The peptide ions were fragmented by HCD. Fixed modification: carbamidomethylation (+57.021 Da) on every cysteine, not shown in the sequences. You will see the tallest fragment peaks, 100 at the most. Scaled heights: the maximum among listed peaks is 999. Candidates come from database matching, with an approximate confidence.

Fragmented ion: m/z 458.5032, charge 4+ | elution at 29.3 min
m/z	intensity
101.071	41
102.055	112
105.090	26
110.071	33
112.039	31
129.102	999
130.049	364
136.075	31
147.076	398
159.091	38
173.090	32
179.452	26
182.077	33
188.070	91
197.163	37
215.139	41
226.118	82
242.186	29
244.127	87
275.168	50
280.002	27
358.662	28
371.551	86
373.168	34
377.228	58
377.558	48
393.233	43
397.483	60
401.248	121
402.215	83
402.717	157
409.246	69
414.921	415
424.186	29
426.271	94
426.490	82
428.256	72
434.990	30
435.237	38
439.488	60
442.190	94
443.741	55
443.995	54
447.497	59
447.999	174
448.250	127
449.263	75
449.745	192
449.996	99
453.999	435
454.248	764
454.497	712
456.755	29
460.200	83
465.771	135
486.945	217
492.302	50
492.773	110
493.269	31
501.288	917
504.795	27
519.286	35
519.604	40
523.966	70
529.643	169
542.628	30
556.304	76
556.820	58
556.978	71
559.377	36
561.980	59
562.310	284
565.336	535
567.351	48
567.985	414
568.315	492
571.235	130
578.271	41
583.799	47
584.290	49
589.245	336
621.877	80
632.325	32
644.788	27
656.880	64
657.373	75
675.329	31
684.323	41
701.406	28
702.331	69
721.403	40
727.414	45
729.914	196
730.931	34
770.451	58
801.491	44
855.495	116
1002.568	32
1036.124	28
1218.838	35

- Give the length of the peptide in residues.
  A total of 15 residues.

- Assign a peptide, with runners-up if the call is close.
  [+42.0106]-SDKSELKAELERKKQ
Match probability: 99%
Competing matches: none

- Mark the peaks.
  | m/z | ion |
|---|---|
| 147.076 | y1 |
| 275.168 | y2 |
| 801.491 | y6 |
| 401.248 | y6(2+) |
| 465.771 | y7(2+) |
| 501.288 | y8(2+) |
| 565.336 | y9(2+) |
| 377.228 | y9(3+) |
| 621.877 | y10(2+) |
| 414.921 | y10(3+) |
| 729.914 | y12(2+) |
| 486.945 | y12(3+) |
| 529.643 | y13(3+) |
| 397.483 | y13(4+) |
| 567.985 | y14(3+) |
| 130.049 | b1 |
| 373.168 | b3 |
| 460.200 | b4 |
| 589.245 | b5 |
| 702.331 | b6 |
| 562.310 | b14(3+) |
| 492.773 | y8-NH3(2+) |
| 556.820 | y9-NH3(2+) |
| 721.403 | y12-NH3(2+) |
| 442.190 | b4-H2O |
| 571.235 | b5-H2O |
| 684.323 | b6-H2O |
| 102.055 | a1 |
| 453.999 | precursor-H2O(4+) |
| 454.248 | precursor-NH3(4+) |
| 242.186 | int. LK |
| 244.127 | int. DK |
| 101.071 | Q immonium |
| 454.497 | precursor-NH3(4+) 13C |
| 568.315 | y14(3+) 13C |